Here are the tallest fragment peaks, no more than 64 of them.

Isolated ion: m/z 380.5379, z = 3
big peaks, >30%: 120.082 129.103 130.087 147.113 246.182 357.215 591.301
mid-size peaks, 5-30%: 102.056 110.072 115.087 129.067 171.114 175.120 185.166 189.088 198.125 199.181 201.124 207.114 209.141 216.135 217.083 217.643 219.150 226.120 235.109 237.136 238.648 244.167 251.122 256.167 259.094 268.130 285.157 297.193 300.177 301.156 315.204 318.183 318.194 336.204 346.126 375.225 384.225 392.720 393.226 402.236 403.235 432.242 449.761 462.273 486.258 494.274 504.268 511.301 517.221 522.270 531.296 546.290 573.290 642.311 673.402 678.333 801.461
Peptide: SKVFSSEEVK
Confidence: confident, 99%
Chemical formula: C50H82N12O18; Theoretical neutral mass: 1138.5870 Da; Matched intensity: 59%; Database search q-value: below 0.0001; Protein match: Protein-arginine deiminase (PADI6, A0AAA9TGP5); Neutral mass: 1138.592 Da
Ions assigned: immonium E = 102.06, immonium F = 120.08, y1-H2O+ = 129.10, y1-NH3+ = 130.09, y1+ = 147.11, int. SE-CO = 189.09, b2-H2O+ = 198.13, int. FS-CO = 207.11, b2+ = 216.14, int. SE = 217.08, int. FS = 235.11, y2+ = 246.18, int. EE = 259.09, b3-H2O+ = 297.19, b3+ = 315.20, int. SEE = 346.13, y3-H2O+ = 357.22, y3+ = 375.23, b4+ = 462.27, y4-H2O+ = 486.26, y4+ = 504.27, b5-H2O+ = 531.30, y5-H2O+ = 573.29, y5+ = 591.30, y6+ = 678.33

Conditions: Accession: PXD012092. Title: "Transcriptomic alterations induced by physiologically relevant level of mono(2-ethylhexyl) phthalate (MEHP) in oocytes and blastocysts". This sample is of Bos taurus origin. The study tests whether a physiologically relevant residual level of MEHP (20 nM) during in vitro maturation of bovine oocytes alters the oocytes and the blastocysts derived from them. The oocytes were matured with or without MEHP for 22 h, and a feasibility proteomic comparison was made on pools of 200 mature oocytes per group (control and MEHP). Sample conditions: material: in vitro matured oocytes (pool of 200). The protease used was trypsin. Tandem mass spectra were obtained on Q Exactive.